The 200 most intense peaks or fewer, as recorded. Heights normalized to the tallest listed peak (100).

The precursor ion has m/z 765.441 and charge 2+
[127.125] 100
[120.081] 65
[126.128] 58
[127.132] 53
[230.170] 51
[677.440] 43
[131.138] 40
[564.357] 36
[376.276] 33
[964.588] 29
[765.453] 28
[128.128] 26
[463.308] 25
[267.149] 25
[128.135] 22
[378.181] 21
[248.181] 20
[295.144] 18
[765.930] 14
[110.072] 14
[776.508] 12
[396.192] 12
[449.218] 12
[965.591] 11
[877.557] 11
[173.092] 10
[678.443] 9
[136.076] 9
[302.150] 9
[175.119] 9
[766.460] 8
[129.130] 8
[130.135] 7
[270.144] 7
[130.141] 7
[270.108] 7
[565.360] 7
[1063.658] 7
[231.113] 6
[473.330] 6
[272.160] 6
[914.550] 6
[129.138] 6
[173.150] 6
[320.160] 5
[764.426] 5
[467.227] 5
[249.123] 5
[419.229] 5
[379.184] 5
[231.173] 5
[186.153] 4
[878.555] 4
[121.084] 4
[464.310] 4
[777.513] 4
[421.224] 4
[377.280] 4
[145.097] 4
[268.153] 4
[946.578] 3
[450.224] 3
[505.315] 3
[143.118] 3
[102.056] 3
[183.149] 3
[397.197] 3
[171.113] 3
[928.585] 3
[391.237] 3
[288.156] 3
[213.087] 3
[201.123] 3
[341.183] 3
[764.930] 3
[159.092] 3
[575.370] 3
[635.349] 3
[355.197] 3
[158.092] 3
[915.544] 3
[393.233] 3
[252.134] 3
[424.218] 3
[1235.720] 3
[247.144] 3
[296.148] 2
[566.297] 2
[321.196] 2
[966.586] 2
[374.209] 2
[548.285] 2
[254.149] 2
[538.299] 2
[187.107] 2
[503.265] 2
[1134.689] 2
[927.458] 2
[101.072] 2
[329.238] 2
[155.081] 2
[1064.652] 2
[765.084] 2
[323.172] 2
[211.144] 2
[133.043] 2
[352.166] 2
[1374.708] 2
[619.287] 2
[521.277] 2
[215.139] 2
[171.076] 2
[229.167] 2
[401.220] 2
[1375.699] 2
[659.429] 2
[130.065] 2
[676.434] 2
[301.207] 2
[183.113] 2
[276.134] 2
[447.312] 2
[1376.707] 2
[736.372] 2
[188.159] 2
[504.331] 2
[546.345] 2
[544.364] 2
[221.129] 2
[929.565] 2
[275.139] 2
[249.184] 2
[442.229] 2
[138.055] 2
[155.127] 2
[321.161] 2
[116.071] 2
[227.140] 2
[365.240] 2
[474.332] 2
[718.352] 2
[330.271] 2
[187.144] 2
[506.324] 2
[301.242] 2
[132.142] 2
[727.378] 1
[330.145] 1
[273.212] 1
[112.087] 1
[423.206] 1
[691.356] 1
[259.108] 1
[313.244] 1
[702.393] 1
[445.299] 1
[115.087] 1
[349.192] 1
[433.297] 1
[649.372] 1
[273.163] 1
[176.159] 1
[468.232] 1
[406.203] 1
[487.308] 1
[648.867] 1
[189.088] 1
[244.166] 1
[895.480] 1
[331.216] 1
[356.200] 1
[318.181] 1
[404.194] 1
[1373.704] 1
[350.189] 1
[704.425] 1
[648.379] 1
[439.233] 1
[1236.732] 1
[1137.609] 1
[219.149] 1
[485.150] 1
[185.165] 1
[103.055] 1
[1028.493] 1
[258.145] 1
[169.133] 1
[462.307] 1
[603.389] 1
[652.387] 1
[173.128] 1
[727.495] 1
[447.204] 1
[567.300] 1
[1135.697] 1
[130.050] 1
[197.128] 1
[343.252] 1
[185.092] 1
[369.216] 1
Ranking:
* FFTAVSTVLTSK(+229.16): almost certain
Molecular formula: C69[13C]4H117N14[15N]O20 | Monoisotopic mass: 1528.8704 Da | Backbone bonds with an ion: 10 of 11 | Neutral mass: 1528.867 Da
Fragment annotation:
120.081: F immonium
121.084: F immonium iso1
126.128: reporter ion
127.125: reporter ion
127.132: reporter ion
128.128: reporter ion
128.135: reporter ion
129.130: reporter ion
129.138: reporter ion
130.135: reporter ion
130.141: reporter ion
131.138: reporter ion
132.142: reporter ion iso1
143.118: int AV-CO
145.097: int TA-CO
155.081: int TA-H2O
171.076: int ST-H2O
171.113: int AV
173.092: int TA
173.128: int TV-CO
183.113: int TV-H2O
187.107: int VS
187.144: int LT-CO
189.088: int ST
197.128: int LT-H2O
201.123: int TV
215.139: int LT
221.129: int FT-CO
230.170: cleaved tag
231.113: int FT-H2O
231.173: cleaved tag iso1
249.123: int FT
254.149: int TAV-H2O
258.145: int AVS
267.149: a2
268.153: a2 iso1
270.144: int VST-H2O
272.160: int TAV
273.163: int TAV iso1
288.156: int VST
295.144: b2
296.148: b2 iso1
302.150: int FTA-H2O
320.160: int FTA
321.161: int FTA iso1
376.276: y1
377.280: y1 iso1
378.181: b3-H2O
379.184: b3-H2O iso1
396.192: b3
397.197: b3 iso1
419.229: int FTAV
439.233: a4
445.299: y2-H2O
449.218: b4-H2O
450.224: b4-H2O iso1
463.308: y2
464.310: y2 iso1
467.227: b4
468.232: b4 iso1
538.299: a5
546.345: y3-H2O
548.285: b5-H2O
564.357: y3
565.360: y3 iso1
566.297: b5
567.300: b5 iso1
659.429: y4-H2O
677.440: y4
678.443: y4 iso1
736.372: b7-H2O
776.508: y5
777.513: y5 iso1
877.557: y6
878.555: y6 iso1
946.578: y7-H2O
964.588: y7
965.591: y7 iso1
966.586: y7 iso2
1063.658: y8
1134.689: y9
1135.697: y9 iso1

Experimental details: Sample: Canis lupus familiaris. Experimental condition: material: cerebrospinal fluid; multiplexed groups: intervertebral disc herniation and healthy control, with pooled internal standard. Digestion was done with trypsin. The experiment used Q Exactive Plus as its mass spectrometer.